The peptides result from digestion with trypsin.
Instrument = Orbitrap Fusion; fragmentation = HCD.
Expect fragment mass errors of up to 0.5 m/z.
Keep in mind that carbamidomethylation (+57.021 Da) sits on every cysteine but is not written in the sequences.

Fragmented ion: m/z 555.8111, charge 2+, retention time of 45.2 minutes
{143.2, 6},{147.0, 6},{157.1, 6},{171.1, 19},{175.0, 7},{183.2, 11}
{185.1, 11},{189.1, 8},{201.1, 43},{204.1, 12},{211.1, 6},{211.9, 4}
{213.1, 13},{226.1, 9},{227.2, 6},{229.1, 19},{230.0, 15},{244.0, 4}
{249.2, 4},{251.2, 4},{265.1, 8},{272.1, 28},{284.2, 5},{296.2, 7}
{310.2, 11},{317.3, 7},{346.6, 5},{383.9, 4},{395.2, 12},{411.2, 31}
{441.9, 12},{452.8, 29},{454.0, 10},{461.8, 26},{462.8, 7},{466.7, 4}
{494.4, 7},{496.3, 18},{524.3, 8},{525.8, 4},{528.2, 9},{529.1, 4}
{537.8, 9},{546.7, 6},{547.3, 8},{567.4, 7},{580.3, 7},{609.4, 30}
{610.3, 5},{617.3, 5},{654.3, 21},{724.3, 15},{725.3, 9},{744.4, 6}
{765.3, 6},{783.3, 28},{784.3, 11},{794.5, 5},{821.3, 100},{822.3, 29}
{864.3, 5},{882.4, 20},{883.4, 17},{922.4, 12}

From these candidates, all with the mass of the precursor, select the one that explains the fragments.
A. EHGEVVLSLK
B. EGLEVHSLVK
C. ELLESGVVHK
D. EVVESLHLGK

The answer is D. In terms of matched b and y ions, the counts are 2 for A, 3 for B, 2 for C and 12 for D.

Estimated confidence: 99%
Identified fragments:
201.1,a2+
783.3,y7+
654.3,y6+
882.4,y8+
229.1,b2+
441.9,y8++
204.1,y2+
784.3,y7+ iso1
310.2,b3-H2O+
567.4,y5+
211.1,b2-H2O+
147.0,y1+
284.2,y5++
794.5,b7+